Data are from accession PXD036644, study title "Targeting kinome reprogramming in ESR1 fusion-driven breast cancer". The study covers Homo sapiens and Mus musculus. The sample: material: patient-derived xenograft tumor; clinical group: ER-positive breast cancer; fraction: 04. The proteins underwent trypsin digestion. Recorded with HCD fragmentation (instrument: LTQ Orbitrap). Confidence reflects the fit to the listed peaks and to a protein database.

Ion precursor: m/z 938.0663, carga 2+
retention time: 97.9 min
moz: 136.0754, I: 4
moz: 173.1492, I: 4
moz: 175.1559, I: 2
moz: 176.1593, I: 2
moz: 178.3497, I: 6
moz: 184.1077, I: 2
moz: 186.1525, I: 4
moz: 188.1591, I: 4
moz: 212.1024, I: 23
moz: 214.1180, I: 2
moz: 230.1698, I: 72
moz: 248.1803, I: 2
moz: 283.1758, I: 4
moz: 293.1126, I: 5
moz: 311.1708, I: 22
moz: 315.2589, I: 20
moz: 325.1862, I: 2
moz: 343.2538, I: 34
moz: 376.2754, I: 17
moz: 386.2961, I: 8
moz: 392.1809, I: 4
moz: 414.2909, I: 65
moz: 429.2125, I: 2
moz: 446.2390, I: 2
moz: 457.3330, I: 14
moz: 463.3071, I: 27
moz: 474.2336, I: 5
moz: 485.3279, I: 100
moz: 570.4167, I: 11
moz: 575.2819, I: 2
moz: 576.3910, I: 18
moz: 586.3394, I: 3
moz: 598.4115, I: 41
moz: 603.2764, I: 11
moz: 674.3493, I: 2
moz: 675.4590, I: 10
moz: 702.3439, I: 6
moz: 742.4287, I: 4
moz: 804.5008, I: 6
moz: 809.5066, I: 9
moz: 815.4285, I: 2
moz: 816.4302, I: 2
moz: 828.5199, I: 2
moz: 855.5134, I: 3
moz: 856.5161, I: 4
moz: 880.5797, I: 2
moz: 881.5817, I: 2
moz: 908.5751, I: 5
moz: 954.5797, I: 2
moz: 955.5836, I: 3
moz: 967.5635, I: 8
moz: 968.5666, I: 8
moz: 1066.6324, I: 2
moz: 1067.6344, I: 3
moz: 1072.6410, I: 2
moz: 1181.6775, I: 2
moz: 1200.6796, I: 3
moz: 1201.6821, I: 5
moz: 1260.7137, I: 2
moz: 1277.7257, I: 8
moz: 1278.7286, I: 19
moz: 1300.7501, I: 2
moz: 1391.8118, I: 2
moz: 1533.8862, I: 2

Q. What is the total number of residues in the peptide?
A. Its length is 13 residues.

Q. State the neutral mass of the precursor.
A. The value is 1874.118 Da, the product of (m/z − 1.00728) and 2.

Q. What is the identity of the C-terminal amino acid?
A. K (lysine).

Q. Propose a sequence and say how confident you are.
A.
* (+229.16)-LAALPNVYEVISK(+229.16) [99%]

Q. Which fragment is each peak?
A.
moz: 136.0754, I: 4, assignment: imm Y
moz: 173.1492, I: 4, assignment: none
moz: 175.1559, I: 2, assignment: none
moz: 176.1593, I: 2, assignment: none
moz: 178.3497, I: 6, assignment: none
moz: 184.1077, I: 2, assignment: int(PN-CO)
moz: 186.1525, I: 4, assignment: none
moz: 188.1591, I: 4, assignment: none
moz: 212.1024, I: 23, assignment: int(PN)
moz: 214.1180, I: 2, assignment: int(NV)
moz: 230.1698, I: 72, assignment: tag ion
moz: 248.1803, I: 2, assignment: none
moz: 283.1758, I: 4, assignment: none
moz: 293.1126, I: 5, assignment: int(YE)
moz: 311.1708, I: 22, assignment: int(PNV)
moz: 315.2589, I: 20, assignment: a1
moz: 325.1862, I: 2, assignment: int(LPN)
moz: 343.2538, I: 34, assignment: b1
moz: 376.2754, I: 17, assignment: y1
moz: 386.2961, I: 8, assignment: a2
moz: 392.1809, I: 4, assignment: int(VYE)
moz: 414.2909, I: 65, assignment: b2
moz: 429.2125, I: 2, assignment: none
moz: 446.2390, I: 2, assignment: none
moz: 457.3330, I: 14, assignment: a3
moz: 463.3071, I: 27, assignment: y2
moz: 474.2336, I: 5, assignment: int(PNVY)
moz: 485.3279, I: 100, assignment: b3
moz: 570.4167, I: 11, assignment: a4
moz: 575.2819, I: 2, assignment: none
moz: 576.3910, I: 18, assignment: y3
moz: 586.3394, I: 3, assignment: none
moz: 598.4115, I: 41, assignment: b4
moz: 603.2764, I: 11, assignment: int(PNVYE)
moz: 674.3493, I: 2, assignment: none
moz: 675.4590, I: 10, assignment: y4
moz: 702.3439, I: 6, assignment: int(PNVYEV)
moz: 742.4287, I: 4, assignment: none
moz: 804.5008, I: 6, assignment: y5
moz: 809.5066, I: 9, assignment: b6
moz: 815.4285, I: 2, assignment: none
moz: 816.4302, I: 2, assignment: none
moz: 828.5199, I: 2, assignment: none
moz: 855.5134, I: 3, assignment: none
moz: 856.5161, I: 4, assignment: none
moz: 880.5797, I: 2, assignment: a7
moz: 881.5817, I: 2, assignment: none
moz: 908.5751, I: 5, assignment: b7
moz: 954.5797, I: 2, assignment: none
moz: 955.5836, I: 3, assignment: none
moz: 967.5635, I: 8, assignment: y6
moz: 968.5666, I: 8, assignment: y6+i
moz: 1066.6324, I: 2, assignment: y7
moz: 1067.6344, I: 3, assignment: none
moz: 1072.6410, I: 2, assignment: none
moz: 1181.6775, I: 2, assignment: none
moz: 1200.6796, I: 3, assignment: b9
moz: 1201.6821, I: 5, assignment: none
moz: 1260.7137, I: 2, assignment: none
moz: 1277.7257, I: 8, assignment: y9
moz: 1278.7286, I: 19, assignment: none
moz: 1300.7501, I: 2, assignment: none
moz: 1391.8118, I: 2, assignment: none
moz: 1533.8862, I: 2, assignment: none

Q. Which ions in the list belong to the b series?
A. b1, b2, b3, b4, b6, b7 and b9.